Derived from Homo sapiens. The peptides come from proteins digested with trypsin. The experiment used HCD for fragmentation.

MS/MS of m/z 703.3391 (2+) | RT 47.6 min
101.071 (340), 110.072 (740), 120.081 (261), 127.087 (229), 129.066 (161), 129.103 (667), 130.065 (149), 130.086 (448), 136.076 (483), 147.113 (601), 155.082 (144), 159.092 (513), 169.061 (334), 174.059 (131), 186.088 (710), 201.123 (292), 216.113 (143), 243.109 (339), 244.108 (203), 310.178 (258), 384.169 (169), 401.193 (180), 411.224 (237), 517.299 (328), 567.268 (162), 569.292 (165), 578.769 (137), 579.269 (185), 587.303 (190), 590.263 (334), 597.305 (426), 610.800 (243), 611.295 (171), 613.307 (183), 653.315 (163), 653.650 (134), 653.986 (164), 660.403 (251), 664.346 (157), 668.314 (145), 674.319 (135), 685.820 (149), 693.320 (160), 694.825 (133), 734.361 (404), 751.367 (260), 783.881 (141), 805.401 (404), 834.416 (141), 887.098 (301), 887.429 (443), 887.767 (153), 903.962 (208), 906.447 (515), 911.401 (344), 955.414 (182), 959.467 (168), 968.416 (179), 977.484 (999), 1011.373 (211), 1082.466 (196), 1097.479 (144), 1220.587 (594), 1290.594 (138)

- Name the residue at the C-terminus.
  Lysine, i.e. K.

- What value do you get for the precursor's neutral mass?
  1404.664 Da, where the mass equals 2 times (m/z − 1.00728).

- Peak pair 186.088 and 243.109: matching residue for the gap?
  A difference of 57.021 is observed; it matches glycine (G), residue mass 57.021.

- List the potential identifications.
  #1 GQGWATAHWTYK, confident, 99%

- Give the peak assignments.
  101.071 (Q immonium) | 110.072 (H immonium) | 129.103 (y(1)-18) | 130.086 (y(1)-17) | 136.076 (Y immonium) | 147.113 (y(1)) | 159.092 (W immonium) | 169.061 (b(2)-17) | 186.088 (b(2)) | 216.113 (int(GW-28)) | 243.109 (b(3)) | 244.108 (int(GW)) | 310.178 (y(2)) | 411.224 (y(3)) | 597.305 (y(4)) | 610.800 (y(10)^2) | 694.825 (p-17^2) | 734.361 (y(5)) | 805.401 (y(6)) | 906.447 (y(7)) | 959.467 (y(8)-18) | 977.484 (y(8)) | 1220.587 (y(10))

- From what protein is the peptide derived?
  Zinc finger and BTB domain-containing protein 9 (ZBTB9, Q96C00), residues 462 to 473.

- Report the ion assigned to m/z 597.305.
  The signal at m/z 597.305 corresponds to y(4), namely the last 4 residues (WTYK), charge 1+.

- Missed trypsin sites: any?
  No, none.